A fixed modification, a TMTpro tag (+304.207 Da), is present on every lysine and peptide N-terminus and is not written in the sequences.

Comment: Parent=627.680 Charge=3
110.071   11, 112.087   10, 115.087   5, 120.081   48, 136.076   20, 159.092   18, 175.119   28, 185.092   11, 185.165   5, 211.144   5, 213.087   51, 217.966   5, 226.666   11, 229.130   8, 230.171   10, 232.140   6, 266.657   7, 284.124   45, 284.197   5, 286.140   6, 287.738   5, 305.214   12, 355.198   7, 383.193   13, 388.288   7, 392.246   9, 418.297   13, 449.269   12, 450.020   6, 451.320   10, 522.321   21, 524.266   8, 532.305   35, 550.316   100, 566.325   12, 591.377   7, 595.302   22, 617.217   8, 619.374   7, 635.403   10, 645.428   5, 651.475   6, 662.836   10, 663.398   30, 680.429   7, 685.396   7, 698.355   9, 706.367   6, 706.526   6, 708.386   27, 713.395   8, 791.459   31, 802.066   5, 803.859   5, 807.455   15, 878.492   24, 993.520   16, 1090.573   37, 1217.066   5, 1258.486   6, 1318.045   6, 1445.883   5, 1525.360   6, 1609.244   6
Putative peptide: SGTLQPDAVLAFMAR
Probability: 0.99
Modifications: only the fixed ones
Monoisotopic mass: 1880.0151 Da
Bonds covered: 12 of 14
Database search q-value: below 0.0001
Taxon: Homo sapiens
Observed mass: 1880.018 Da
Order not fixed by the main ion series: F12-A14
Matched peaks: 175.119 (y1) | 524.266 (y4) | 595.302 (y5) | 708.386 (y6) | 807.455 (y7) | 878.492 (y8) | 993.520 (y9) | 1090.573 (y10) | 392.246 (b1) | 449.269 (b2) | 550.316 (b3) | 663.398 (b4) | 791.459 (b5) | 229.130 (y2-NH3) | 532.305 (b3-H2O) | 522.321 (a3) | 635.403 (a4) | 185.092 (internal-PD-CO) | 213.087 (internal-PD) | 284.124 (internal-PDA) | 284.197 (internal-AVL) | 286.140 (internal-DAV) | 383.193 (internal-PDAV) | 112.087 (immonium R-NH3) | 120.081 (immonium F) | 305.214 (tag ion)

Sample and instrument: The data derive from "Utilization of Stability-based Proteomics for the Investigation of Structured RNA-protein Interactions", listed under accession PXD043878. Sample: Homo sapiens. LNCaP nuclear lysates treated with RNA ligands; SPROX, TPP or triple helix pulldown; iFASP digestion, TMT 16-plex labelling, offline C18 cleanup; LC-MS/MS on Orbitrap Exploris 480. Conditions of this sample: strain: LNCaP; material: nuclear lysate. Proteolysis: trypsin. Measured on Orbitrap Exploris 480 (HCD).